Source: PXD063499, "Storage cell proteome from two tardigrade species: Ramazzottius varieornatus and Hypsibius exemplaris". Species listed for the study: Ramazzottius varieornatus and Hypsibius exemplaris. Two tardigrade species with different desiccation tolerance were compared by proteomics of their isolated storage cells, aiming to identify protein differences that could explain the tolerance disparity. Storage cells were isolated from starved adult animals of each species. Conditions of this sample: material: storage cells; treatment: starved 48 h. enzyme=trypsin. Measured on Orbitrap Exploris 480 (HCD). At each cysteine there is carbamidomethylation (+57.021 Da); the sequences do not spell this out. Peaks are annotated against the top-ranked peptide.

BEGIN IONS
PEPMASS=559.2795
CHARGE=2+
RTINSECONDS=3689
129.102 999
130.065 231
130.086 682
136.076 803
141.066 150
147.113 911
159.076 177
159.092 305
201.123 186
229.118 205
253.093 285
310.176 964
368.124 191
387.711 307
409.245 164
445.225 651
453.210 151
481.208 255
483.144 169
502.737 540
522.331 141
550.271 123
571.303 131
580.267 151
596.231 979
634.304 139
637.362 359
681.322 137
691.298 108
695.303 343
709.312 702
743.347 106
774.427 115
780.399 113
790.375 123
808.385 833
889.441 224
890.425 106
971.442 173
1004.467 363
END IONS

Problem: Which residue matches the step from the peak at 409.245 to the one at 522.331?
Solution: Delta = 113.086; match: leucine or isoleucine (L/I) (residue mass 113.084).

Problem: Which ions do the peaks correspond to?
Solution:
mz,ion
147.113,y1
310.176,y2
409.245,y3
522.331,y4
637.362,y5
387.711,y6 2+
889.441,y7
445.225,y7 2+
1004.467,y8
502.737,y8 2+
229.118,b2
481.208,b4
596.231,b5
709.312,b6
808.385,b7
971.442,b8
129.102,y1-H2O
130.086,y1-NH3
691.298,b6-H2O
790.375,b7-H2O
201.123,a2
453.210,a4
681.322,a6
550.271,precursor-H2O 2+
253.093,internal DH
483.144,internal DDHD
136.076,Imm-Y

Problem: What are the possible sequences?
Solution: LDDHDIVYK (very high)

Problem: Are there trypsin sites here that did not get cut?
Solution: No missed sites.

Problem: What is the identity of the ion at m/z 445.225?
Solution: m/z 445.225 is labelled y7 2+, which refers to the last 7 residues (DHDIVYK), charge 2+.

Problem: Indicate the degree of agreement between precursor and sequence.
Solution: Referenced to the computed m/z of 559.2798, the error is -0.6 ppm.